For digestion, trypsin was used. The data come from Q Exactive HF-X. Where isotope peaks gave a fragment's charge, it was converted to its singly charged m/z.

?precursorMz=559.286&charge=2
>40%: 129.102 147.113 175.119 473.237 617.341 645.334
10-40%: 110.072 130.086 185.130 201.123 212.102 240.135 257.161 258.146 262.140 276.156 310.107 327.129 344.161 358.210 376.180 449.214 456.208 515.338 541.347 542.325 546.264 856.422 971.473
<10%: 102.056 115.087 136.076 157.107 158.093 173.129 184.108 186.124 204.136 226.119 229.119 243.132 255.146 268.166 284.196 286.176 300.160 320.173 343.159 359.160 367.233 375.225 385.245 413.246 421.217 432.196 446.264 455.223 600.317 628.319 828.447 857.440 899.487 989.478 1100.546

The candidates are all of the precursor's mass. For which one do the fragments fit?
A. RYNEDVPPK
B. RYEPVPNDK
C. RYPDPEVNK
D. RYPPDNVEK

RYEPVPNDK, option B. Compare the matched b and y ions: 3 for A, 10 for B, 3 for C and 5 for D.

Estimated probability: 99%
Marked peaks:
mz,ion
645.334,b5
617.341,a5
129.102,y1-H2O
473.237,y4
147.113,y1
262.140,y2
130.086,y1-NH3
449.214,b3
327.129,int. PND
971.473,b8
546.264,b4
456.208,y4-NH3
856.422,b7
376.180,y3
359.160,y3-NH3
102.056,imm(E)
421.217,a3
455.223,y4-H2O
628.319,b5-NH3
320.173,b2
432.196,b3-NH3
136.076,imm(Y)